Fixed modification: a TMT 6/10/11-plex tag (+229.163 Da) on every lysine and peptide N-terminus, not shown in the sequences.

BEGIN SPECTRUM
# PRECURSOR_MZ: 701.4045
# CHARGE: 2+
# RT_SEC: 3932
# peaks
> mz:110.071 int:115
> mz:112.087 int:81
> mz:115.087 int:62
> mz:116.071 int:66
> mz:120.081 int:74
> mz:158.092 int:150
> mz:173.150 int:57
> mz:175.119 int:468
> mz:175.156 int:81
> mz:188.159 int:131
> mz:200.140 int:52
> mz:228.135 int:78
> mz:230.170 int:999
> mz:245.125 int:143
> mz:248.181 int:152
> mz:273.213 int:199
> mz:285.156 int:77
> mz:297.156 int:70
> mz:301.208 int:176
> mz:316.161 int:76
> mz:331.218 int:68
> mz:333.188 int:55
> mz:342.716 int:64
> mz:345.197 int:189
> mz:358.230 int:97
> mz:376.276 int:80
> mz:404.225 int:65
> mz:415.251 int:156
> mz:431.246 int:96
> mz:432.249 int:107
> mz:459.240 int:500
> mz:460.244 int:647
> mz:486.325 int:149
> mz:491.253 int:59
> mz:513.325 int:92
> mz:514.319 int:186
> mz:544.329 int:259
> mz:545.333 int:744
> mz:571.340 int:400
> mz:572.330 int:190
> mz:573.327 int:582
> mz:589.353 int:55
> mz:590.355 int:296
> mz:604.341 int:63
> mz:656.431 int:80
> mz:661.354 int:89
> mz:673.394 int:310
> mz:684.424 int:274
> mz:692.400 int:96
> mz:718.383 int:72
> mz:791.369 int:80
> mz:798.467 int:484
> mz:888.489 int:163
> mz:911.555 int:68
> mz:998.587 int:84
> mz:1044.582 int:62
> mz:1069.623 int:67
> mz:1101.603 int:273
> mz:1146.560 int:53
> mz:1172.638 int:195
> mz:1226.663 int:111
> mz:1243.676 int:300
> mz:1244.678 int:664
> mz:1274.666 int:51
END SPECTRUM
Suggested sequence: AGGVGLNLSAASR
ID confidence: near certain
Close rivals: none close
Modifications: only the fixed ones
Molecular formula: C56[13C]4H105N18[15N]O19
Theoretical neutral mass: 1400.7939 Da
Error: +0.4 ppm
Bonds covered: 11 of 12
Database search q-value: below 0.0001
Precursor neutral mass: 1400.794 Da
Peak assignments: 112.09 Imm-R-NH3 | 158.09 y_1-NH3 | 175.12 y_1 | 230.17 whole tag | 245.13 y_2-NH3 | 273.21 a_1 | 285.16 int GLN | 301.21 b_1 | 316.16 y_3-NH3 | 333.19 y_3 | 358.23 b_2 | 404.23 y_4 | 415.25 b_3 | 486.33 a_4 | 491.25 y_5 | 514.32 b_4 | 571.34 b_5 | 604.34 y_6 | 656.43 a_6 | 684.42 b_6 | 692.40 p-H2O++ | 718.38 y_7 | 798.47 b_7 | 888.49 y_9 | 911.56 b_8 | 998.59 b_9 | 1044.58 y_11 | 1069.62 b_10 | 1101.60 y_12

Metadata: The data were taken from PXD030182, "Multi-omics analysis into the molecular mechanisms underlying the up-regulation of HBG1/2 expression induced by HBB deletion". This sample is of Homo sapiens origin. The study asks how homozygous knockout of HBB in the human erythroid progenitor cell line HUDEP2 leads to up-regulation of HBG1/2 (fetal globin). Wild-type and HBB-knockout cells (three biological replicates each) were compared by ATAC-seq, RNA-seq, TMT-labelled proteomics and TiO2-enriched phosphoproteomics. Recorded for this sample: strain: HUDEP2; material: cells; mixed conditions: wild type and HBB knockout. Enzymatic digestion was performed using trypsin. Run on LTQ Orbitrap, fragmented with HCD.